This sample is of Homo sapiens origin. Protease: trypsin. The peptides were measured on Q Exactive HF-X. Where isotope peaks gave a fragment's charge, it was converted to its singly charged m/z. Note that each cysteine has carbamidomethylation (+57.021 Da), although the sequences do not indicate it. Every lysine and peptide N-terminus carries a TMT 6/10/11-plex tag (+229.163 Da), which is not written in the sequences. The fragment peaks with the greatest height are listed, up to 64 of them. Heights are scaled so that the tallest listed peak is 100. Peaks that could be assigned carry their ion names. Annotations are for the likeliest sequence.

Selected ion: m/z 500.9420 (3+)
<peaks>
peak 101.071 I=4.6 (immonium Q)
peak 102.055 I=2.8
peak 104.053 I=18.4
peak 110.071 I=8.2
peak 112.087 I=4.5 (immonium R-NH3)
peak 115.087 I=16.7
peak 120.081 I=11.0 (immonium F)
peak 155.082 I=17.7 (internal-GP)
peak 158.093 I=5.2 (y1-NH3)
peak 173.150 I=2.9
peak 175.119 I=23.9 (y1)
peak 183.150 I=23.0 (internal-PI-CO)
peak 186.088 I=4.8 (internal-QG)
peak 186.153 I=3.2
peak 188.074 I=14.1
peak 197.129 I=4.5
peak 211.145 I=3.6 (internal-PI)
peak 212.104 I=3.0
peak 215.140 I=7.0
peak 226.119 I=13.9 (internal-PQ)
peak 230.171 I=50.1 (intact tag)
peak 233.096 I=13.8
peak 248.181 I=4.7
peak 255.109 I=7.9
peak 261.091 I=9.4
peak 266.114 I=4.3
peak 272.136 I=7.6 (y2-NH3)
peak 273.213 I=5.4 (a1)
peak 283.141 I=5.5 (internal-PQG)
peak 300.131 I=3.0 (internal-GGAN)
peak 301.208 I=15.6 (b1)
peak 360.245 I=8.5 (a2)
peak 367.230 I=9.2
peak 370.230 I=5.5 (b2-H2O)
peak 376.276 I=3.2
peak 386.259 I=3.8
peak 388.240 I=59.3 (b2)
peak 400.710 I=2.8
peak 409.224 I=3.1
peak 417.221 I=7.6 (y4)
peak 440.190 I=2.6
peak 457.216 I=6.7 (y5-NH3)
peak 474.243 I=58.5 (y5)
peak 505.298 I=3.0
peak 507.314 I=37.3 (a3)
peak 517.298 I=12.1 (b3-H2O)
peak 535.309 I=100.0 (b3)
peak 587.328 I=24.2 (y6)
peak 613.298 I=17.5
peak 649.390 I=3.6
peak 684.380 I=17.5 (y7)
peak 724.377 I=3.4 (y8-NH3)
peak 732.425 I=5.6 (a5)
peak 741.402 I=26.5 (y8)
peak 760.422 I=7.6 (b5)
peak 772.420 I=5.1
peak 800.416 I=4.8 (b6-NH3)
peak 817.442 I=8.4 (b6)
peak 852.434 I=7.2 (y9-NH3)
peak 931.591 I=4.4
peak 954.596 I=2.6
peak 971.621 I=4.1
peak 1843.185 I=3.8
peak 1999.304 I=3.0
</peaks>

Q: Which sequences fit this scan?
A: ASFPQGPIGGANR - 0.99

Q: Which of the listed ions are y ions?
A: y1, y4, y5, y6, y7 and y8.